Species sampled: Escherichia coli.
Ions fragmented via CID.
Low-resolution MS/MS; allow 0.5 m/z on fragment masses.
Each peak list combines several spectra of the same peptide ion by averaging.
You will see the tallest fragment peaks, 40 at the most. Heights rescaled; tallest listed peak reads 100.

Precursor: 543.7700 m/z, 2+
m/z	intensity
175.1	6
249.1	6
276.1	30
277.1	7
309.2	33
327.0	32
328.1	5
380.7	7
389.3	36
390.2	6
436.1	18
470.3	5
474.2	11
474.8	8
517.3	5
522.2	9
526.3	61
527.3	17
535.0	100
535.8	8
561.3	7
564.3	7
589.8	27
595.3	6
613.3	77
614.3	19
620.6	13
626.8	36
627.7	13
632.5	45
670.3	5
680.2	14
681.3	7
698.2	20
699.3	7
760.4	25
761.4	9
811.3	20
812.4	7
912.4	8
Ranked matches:
1) Q[Gln->pyro-Glu]SQFSHITR | firm, 99%
Modified residues: cyclisation to pyroglutamate on Q1
Calculated mass: 1085.5254 Da
Assignments: y1 (175.1) | y2 (276.1) | b3-H2O (309.2) | b3 (327.0) | y6^2 (380.7) | y3 (389.3) | y3 iso1 (390.2) | b4 (474.2) | y4 (526.3) | y4 iso1 (527.3) | precursor-H2O^2 (535.0) | b5 (561.3) | y5-H2O (595.3) | y5 (613.3) | y5 iso1 (614.3) | a6 (670.3) | b6-H2O (680.2) | b6 (698.2) | b6 iso1 (699.3) | y6 (760.4) | y6 iso1 (761.4) | b7 (811.3) | b7 iso1 (812.4) | b8 (912.4)